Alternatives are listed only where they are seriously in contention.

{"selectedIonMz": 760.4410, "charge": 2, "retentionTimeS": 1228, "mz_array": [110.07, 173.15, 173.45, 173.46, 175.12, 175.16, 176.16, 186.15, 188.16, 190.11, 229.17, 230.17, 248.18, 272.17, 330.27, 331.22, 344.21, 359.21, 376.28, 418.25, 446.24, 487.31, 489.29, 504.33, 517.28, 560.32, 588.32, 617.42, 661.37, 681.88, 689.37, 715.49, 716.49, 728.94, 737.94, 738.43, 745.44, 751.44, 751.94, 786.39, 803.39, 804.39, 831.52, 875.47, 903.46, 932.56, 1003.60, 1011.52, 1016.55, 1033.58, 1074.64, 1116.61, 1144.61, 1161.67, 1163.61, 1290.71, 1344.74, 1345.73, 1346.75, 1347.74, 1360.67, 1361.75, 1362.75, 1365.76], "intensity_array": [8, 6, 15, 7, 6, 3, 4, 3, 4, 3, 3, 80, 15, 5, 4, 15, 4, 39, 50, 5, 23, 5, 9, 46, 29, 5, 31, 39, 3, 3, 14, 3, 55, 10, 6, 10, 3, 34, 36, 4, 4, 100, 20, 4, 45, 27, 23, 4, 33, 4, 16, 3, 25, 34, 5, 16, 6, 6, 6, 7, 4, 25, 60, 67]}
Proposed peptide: [TMT6plex]-ESAATDVLQK[TMT6plex]
Posterior probability: 0.99
Next best: none
Modifications: a TMT 6/10/11-plex tag on the N-terminus and a TMT 6/10/11-plex tag on K10 | Elemental formula: C60[13C]8H116N14[15N]2O22 | Monoisotopic mass: 1518.8659 Da | Precursor error: +1.0 ppm | Intensity explained: 72% | Backbone bonds with an ion: 9 of 9 | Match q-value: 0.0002 | Protein match: DnaJ homolog subfamily C member 11 (DNAJC11, Q9NVH1) | Protein's organism: Homo sapiens | Stretches of unproven order: none
Fragment matches: 376.28 (y1) | 504.33 (y2) | 617.42 (y3) | 716.49 (y4) | 831.52 (y5) | 932.56 (y6) | 1003.60 (y7) | 1074.64 (y8) | 1161.67 (y9) | 359.21 (b1) | 446.24 (b2) | 517.28 (b3) | 588.32 (b4) | 689.37 (b5) | 804.39 (b6) | 903.46 (b7) | 1016.55 (b8) | 1144.61 (b9) | 487.31 (y2-NH3) | 786.39 (b6-H2O) | 331.22 (a1) | 418.25 (a2) | 489.29 (a3) | 560.32 (a4) | 661.37 (a5) | 875.47 (a7) | 1116.61 (a9) | 751.44 (parent-H2O²⁺) | 230.17 (whole tag) | 751.94 (parent-H2O²⁺ iso1)

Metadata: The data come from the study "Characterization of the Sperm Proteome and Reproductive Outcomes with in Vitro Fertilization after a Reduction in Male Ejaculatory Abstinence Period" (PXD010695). Sample organism: Homo sapiens. Sample conditions: material: sperm from semen; clinical group: normal. Protein cleavage by trypsin. Fragmentation: HCD; instrument: Orbitrap Fusion.